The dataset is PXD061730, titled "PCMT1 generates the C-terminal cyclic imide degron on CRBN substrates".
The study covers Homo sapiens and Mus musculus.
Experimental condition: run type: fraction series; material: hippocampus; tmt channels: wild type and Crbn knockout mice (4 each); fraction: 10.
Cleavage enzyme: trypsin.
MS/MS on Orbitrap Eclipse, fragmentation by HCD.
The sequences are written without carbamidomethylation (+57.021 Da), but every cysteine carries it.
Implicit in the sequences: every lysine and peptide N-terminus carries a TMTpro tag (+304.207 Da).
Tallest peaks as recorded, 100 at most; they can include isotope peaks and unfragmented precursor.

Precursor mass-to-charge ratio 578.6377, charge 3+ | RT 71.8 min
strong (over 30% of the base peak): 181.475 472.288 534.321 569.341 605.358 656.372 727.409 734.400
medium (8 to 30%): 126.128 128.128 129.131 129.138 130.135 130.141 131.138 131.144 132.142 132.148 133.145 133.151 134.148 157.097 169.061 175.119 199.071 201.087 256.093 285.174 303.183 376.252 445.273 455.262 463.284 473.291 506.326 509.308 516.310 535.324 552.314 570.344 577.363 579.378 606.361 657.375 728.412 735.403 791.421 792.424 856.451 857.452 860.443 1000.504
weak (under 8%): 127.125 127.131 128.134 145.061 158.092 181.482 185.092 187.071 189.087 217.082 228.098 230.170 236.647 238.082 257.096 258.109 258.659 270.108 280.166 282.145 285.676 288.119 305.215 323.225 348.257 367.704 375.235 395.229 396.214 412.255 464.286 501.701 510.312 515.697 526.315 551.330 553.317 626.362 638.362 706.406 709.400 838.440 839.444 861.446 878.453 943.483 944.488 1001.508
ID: ASAAEGSEASPPSLR (firm, 99%)
Chemical formula: C66[13C]7H121N19[15N]2O27
Theoretical neutral mass: 1732.8916 Da
Mass error: -0.2 ppm
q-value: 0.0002
Protein match: Kelch repeat and BTB domain-containing protein 11 (Kbtbd11, Q8BNW9)
Taxon: Mus musculus
Observed mass: 1732.891 Da
Fragment assignments:
tag reporter: 126.128
tag reporter: 127.125
tag reporter: 127.131
tag reporter: 128.128
tag reporter: 128.134
tag reporter: 129.131
tag reporter: 129.138
tag reporter: 130.135
tag reporter: 130.141
tag reporter: 131.138
tag reporter: 131.144
tag reporter: 132.142
tag reporter: 132.148
tag reporter: 133.145
tag reporter: 133.151
tag reporter: 134.148
int GS: 145.061
int SP-CO: 157.097
y1-NH3: 158.092
int EG-H2O: 169.061
y1: 175.119
int SP: 185.092
int EG: 187.071
int SE-CO: 189.087
int SE-H2O: 199.071
int AE: 201.087
int SE: 217.082
y4++: 236.647
int AEG: 258.109
int SEA-H2O: 270.108
int SPP: 282.145
y5++: 285.174
y5++ isotope: 285.676
int SEA: 288.119
cleaved tag: 305.215
a1: 348.257
y3: 375.235
b1: 376.252
int PPSL: 395.229
b2-H2O: 445.273
y4-NH3: 455.262
b2: 463.284
b2 isotope: 464.286
y4: 472.288
y4 isotope: 473.291
a3: 506.326
b3-H2O: 516.310
b3: 534.321
b3 isotope: 535.324
y5-H2O: 551.330
y5-NH3: 552.314
y5-NH3 isotope: 553.317
y5: 569.341
y5 isotope: 570.344
a4: 577.363
b4: 605.358
b4 isotope: 606.361
y6-H2O: 638.362
y6: 656.372
y6 isotope: 657.375
a5: 706.406
y7-H2O: 709.400
y7: 727.409
y7 isotope: 728.412
b5: 734.400
b5 isotope: 735.403
b6: 791.421
b6 isotope: 792.424
y8-H2O: 838.440
y8-H2O isotope: 839.444
y8: 856.451
y8 isotope: 857.452
b7-H2O: 860.443
b7-H2O isotope: 861.446
b7: 878.453
y9: 943.483
y9 isotope: 944.488
y10: 1000.504
y10 isotope: 1001.508